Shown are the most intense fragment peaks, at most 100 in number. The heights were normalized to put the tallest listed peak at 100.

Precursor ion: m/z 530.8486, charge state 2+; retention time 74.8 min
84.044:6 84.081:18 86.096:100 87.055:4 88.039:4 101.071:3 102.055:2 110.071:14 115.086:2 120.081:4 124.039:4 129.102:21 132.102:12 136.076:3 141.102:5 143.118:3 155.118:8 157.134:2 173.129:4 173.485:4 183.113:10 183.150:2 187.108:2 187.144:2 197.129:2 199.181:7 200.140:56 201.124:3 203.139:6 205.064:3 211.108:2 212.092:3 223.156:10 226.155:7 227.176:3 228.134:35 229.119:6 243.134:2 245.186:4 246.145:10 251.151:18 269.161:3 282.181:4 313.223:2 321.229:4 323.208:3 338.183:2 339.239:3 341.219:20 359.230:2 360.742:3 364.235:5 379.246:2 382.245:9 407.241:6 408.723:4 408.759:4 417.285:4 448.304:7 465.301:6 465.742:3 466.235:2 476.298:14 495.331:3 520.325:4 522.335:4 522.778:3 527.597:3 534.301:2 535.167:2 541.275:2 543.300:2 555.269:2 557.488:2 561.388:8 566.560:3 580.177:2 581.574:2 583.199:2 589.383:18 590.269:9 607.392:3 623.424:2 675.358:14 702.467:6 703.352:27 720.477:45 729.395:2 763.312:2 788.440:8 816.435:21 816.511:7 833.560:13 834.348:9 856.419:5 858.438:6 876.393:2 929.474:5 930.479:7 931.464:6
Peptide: NLLPKLHII, probability 0.99
Formula: C51H89N13O11; Error: +2.1 ppm; Bonds covered: 7 of 8; From protein: Chloride intracellular channel protein 6 (CLIC6, Q96NY7); Order not fixed by the main ion series: N1-L2
Peaks accounted for: 86.096 -> L/I immonium, 200.140 -> a2, 720.477 -> y6, 228.134 -> b2, 341.219 -> b3, 251.151 -> internal-LH, 589.383 -> internal-PKLHI, 84.081 -> K-NH3 immonium, 110.071 -> H immonium, 476.298 -> internal-PKLH, 833.560 -> y7, 132.102 -> y1, 223.156 -> internal-LH-CO, 382.245 -> y3, 226.155 -> internal-PK, 816.511 -> b7, 465.301 -> b8 2+, 364.235 -> y3-H2O, 408.759 -> b7 2+, 87.055 -> a1, 417.285 -> y7 2+, 522.335 -> prec-NH3 2+, 245.186 -> y2, 339.239 -> internal-LPK, 227.176 -> y2-H2O, 495.331 -> y4, 323.208 -> b3-H2O, 360.742 -> y6 2+, 379.246 -> internal-KLH, 211.108 -> b2-NH3, 623.424 -> y5, 313.223 -> a3

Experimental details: The sample was sourced from Homo sapiens. The sample: run type: fraction series; strain: SK-N-MC expressing HLA-A*02:01; material: cells; health: Ewing sarcoma; treatment: interferon gamma; dose: 100 IU/mL; time: 24 h; extract: HLA class I peptides (bb7.2 immunoprecipitation); fraction: 1. Protease digestion: not performed. The measurements used Orbitrap Fusion as the mass spectrometer and HCD for fragmentation.